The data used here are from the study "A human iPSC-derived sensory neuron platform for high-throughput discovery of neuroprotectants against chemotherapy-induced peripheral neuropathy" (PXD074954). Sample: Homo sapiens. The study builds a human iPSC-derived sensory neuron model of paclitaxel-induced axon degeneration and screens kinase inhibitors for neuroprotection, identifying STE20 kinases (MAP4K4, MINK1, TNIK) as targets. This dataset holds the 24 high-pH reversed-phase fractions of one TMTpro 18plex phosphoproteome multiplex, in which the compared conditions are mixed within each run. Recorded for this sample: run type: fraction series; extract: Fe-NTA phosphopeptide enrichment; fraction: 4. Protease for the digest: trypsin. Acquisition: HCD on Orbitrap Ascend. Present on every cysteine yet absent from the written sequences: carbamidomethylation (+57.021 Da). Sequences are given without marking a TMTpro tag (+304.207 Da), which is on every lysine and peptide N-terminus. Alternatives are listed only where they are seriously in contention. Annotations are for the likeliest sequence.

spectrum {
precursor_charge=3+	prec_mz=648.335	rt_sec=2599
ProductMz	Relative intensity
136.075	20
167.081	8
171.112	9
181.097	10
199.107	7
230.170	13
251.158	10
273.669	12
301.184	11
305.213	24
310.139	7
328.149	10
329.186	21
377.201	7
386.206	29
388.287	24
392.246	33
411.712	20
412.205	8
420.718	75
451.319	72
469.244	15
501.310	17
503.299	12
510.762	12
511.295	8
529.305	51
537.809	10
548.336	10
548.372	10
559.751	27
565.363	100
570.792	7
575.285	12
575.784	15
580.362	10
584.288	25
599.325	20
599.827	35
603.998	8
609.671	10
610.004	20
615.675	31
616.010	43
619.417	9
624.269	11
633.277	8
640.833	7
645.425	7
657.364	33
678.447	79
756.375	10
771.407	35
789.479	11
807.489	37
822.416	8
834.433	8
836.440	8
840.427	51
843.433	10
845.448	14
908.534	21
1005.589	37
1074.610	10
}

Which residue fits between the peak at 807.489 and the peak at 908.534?
They sit 101.045 apart, and that matches threonine (T) (residue mass 101.048).

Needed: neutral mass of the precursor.
Taking the proton mass 1.00728 off the m/z and then multiplying by 3 gives 1941.983 Da.

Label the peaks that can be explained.
171.11 is int(PT-CO), 181.10 is int(PT-H2O), 199.11 is int(PT), 305.21 is whole tag, 310.14 is int(PTE-H2O), 328.15 is int(PTE), 329.19 is b3++, 377.20 is b4-H2O++, 386.21 is b4++, 392.25 is b1, 420.72 is b5-H3PO4++, 451.32 is y1, 469.24 is b6-H3PO4++, 501.31 is a2, 503.30 is y6++, 511.30 is b2-H2O, 529.31 is b2, 537.81 is y7-H3PO4++, 548.34 is y2-NH3, 559.75 is b7-H2O++, 565.36 is y2, 584.29 is b8-H3PO4++, 615.68 is precursor-H3PO4+++, 616.01 is precursor-H3PO4+++ isotope, 624.27 is b8-H2O++, 633.28 is b8++, 640.83 is b9-H3PO4++, 657.36 is b3, 678.45 is y3, 771.41 is b4, 789.48 is y4-H2O, 807.49 is y4, 840.43 is b5-H3PO4, 908.53 is y5, 1005.59 is y6, 1074.61 is y7-H3PO4

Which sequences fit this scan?
SHQNS[Phospho]PTELNK [high, 99%]

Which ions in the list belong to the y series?
y1, y2, y3, y4, y5 and y6.

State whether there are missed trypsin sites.
No missed sites.

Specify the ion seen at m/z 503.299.
m/z 503.299 = y6++; the last 6 residues (PTELNK), charge 2+.